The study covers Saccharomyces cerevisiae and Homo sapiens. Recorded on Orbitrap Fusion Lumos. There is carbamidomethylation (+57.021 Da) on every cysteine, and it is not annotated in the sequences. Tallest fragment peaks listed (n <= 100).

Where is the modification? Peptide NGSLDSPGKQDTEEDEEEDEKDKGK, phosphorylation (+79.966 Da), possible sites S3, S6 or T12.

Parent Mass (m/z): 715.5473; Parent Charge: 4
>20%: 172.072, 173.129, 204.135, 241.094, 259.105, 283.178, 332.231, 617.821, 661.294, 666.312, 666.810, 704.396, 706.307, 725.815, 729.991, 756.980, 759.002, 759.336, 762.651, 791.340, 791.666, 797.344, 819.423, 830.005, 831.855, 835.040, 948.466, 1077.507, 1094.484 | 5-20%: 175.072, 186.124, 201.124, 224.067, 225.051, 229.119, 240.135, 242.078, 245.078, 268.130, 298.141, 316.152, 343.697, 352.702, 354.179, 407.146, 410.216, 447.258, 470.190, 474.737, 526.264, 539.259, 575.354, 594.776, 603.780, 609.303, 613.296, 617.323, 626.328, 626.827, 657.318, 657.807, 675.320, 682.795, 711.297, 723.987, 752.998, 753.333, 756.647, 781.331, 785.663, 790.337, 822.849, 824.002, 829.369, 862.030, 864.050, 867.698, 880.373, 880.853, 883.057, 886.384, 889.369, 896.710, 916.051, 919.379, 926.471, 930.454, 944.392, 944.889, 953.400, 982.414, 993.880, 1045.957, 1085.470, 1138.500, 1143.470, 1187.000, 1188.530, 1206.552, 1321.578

y19 3+ at 762.651, y14 2+ at 880.853 and y19 2+ at 1143.470 can be explained by T12 but not by S6. Compatible with b3 at 259.105, y19 3+ at 762.651 and y20 3+ at 791.666: T12. Not compatible: S3. NGSLDSPGKQDT[Phospho]EEDEEEDEKDKGK, modified at T12.

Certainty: 0.99
Annotated peaks: 172.072 b2, 173.129 internal SL-CO, 186.124 y2-H2O, 201.124 internal SL, 204.135 y2, 229.119 internal LD, 241.094 b3-H2O, 242.078 b3-NH3, 245.078 internal ED, 259.105 b3, 283.178 internal PGK, 298.141 internal SLD-H2O, 316.152 internal SLD, 332.231 y3, 343.697 y6-H2O 2+, 352.702 y6 2+, 354.179 b4-H2O, 410.216 y7 2+, 447.258 y4, 470.190 b5-NH3, 474.737 y8 2+, 526.264 internal PGKQD, 539.259 y9 2+, 575.354 y5, 594.776 y10-H2O 2+, 603.780 y10 2+, 661.294 y11 2+, 704.396 y6, 711.297 y17 3+, 725.815 y12 2+, 762.651 y19 3+, 781.331 y13-H2O 2+, 790.337 y13 2+, 791.666 y20 3+, 819.423 y7, 830.005 y21 3+, 831.855 y14-H3PO4 2+, 867.698 y22 3+, 880.853 y14 2+, 889.369 y15-H3PO4 2+, 896.710 y23 3+, 930.454 y8-H2O, 948.466 y8, 953.400 y16-H3PO4 2+, 993.880 y16-NH3 2+, 1045.957 y18-H3PO4 2+, 1077.507 y9, 1094.484 y19-H3PO4 2+, 1143.470 y19 2+, 1206.552 y10, 1321.578 y11